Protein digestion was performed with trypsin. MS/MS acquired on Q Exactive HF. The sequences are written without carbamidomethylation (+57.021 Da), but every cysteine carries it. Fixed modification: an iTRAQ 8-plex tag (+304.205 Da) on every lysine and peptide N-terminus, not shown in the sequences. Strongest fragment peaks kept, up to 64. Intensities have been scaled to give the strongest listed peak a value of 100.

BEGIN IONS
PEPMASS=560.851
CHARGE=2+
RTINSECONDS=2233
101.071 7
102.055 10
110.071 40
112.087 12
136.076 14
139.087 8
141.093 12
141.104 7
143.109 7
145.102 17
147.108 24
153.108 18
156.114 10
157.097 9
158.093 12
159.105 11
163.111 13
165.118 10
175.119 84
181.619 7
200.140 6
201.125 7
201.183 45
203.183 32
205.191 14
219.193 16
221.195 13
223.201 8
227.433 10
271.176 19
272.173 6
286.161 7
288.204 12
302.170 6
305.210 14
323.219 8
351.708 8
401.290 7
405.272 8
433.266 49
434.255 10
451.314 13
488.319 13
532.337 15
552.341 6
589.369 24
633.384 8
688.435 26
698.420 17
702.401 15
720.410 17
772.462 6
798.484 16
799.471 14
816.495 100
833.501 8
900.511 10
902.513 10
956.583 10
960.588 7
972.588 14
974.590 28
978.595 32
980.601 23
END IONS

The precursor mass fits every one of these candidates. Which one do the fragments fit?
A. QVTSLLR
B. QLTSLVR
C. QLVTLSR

Answer A: QVTSLLR. Matched b and y ions per candidate: 11 for A, 3 for B and 3 for C.

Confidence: secure
Fragment matches: imm Q 101.07; imm R-NH3 112.09; y1-NH3 158.09; y1 175.12; y2-NH3 271.18; y2 288.20; int. TSL 302.17; tag ion 305.21; y3 401.29; a1 405.27; b1 433.27; y4 488.32; b2 532.34; parent-NH3++ 552.34; y5 589.37; b3 633.38; y6 688.44; b4-H2O 702.40; b4 720.41; b5 833.50